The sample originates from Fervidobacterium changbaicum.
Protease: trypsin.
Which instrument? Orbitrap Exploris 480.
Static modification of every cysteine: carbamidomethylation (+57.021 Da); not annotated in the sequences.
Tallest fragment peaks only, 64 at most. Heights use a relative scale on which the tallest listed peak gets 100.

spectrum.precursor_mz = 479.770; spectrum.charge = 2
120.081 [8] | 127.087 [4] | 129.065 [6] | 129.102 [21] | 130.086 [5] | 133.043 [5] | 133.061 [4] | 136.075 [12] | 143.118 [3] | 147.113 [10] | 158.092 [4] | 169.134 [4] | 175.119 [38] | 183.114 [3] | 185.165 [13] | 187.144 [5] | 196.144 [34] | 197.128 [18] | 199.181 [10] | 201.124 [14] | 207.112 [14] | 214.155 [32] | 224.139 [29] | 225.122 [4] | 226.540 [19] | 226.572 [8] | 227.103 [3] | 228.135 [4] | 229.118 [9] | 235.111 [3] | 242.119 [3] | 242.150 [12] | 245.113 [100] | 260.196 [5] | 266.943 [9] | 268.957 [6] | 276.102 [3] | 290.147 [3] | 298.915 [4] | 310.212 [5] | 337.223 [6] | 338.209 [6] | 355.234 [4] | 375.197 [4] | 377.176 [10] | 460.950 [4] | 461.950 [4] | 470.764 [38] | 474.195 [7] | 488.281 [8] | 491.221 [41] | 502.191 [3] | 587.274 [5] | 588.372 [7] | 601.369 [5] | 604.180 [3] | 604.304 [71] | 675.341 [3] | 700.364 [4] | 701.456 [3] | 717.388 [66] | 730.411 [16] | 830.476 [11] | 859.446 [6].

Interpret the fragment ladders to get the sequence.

For precursor m/z 479.770 and charge 2+: neutral mass 957.525 Da.

From a start of water plus a proton (19.018), the y ions read from the C-terminal end:
y1 175.119: +156.101 = R
y2 290.147: +115.028 = D
y3 377.176: +87.029 = S
y4 491.221: +114.045 = N
y5 604.304: +113.083 = L/I
y6 717.388: +113.084 = L/I
y7 830.476: +113.088 = L/I
Delta mass, final y ion to intact peptide (MH+): 128.06 = Q

b ladder, starting at 1.007 for a proton, read from the N-terminus:
b2 242.150: +241.143 = a gap (could be L/I + Q, in either order)
b3 355.234: +113.084 = L/I

With a calculated mass of 957.524 Da, QLILNSDR is the matched peptide. These steps cannot tell L from I.

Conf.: 0.99
Interpreted peaks: y1+ at 175.119, y2+ at 290.147, y3+ at 377.176, y4+ at 491.221, y5+ at 604.304, y6+ at 717.388, y7+ at 830.476, b2+ at 242.150, b3+ at 355.234, y1-NH3+ at 158.092, y4-NH3+ at 474.195, y5-NH3+ at 587.274, y6-NH3+ at 700.364, b2-H2O+ at 224.139, b2-NH3+ at 225.122, b3-H2O+ at 337.223, b3-NH3+ at 338.209, a2+ at 214.155, parent-H2O++ at 470.764, internal-LN at 228.135